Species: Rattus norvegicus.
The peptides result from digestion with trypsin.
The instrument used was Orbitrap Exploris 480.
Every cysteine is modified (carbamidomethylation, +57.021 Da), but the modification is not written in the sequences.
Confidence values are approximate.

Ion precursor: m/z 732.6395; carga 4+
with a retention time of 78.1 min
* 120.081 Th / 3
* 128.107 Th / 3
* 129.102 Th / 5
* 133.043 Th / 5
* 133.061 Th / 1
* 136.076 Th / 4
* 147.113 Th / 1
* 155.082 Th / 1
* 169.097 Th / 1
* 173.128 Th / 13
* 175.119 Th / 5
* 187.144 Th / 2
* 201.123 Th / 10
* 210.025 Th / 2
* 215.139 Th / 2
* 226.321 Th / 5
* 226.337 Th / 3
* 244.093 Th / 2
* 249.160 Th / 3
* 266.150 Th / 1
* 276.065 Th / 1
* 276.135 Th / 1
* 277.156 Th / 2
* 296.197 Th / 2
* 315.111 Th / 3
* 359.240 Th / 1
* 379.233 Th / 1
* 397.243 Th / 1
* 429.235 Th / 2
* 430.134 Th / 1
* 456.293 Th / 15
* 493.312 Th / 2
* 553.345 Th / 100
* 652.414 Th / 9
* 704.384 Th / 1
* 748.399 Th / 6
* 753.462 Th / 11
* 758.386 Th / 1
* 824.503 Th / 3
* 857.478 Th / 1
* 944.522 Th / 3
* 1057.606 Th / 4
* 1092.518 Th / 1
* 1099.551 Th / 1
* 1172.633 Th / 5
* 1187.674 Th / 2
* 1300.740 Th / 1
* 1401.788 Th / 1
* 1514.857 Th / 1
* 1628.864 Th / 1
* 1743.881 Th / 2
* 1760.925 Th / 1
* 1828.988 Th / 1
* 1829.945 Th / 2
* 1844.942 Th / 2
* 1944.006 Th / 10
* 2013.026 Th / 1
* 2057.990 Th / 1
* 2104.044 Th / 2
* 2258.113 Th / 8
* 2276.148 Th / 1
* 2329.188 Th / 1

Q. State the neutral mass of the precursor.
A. 2926.529 Da, obtained as 4 × (m/z − 1.00728).

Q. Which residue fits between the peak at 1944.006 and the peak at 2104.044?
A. A difference of 160.038 is observed; it matches cysteine (C) with carbamidomethylation, residue mass 160.031.

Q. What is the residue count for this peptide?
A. A total of 26 residues.

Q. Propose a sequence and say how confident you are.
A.
#1 VTLDYRPVIDKTLNEADCATVPPAIR | almost certain

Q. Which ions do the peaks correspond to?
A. 175.119 = y1, 359.240 = y3, 456.293 = y4, 553.345 = y5, 652.414 = y6, 753.462 = y7, 824.503 = y8, 1099.551 = y10, 201.123 = b2, 429.235 = b4, 748.399 = b6, 944.522 = b8, 1057.606 = b9, 1172.633 = b10, 1514.857 = b13, 1828.988 = b16, 1944.006 = b17, 2104.044 = b18, 296.197 = b3-H2O, 2258.113 = b20-H2O, 173.128 = a2, 169.097 = internal PA, 187.144 = internal TL-CO, 215.139 = internal TL, 244.093 = internal NE, 266.150 = internal PPA, 276.065 = internal DC, 379.233 = internal PPAI, 133.043 = imm(C(cam)), 136.076 = imm(Y)

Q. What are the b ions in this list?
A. b2, b4, b6, b8, b9, b10, b13, b16, b17 and b18.

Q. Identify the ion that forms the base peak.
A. m/z 553.345 represents y5, namely the last 5 residues (PPAIR), charge 1+.

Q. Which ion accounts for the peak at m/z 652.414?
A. You are looking at y6 at m/z 652.414, which corresponds to the last 6 residues (VPPAIR), charge 1+.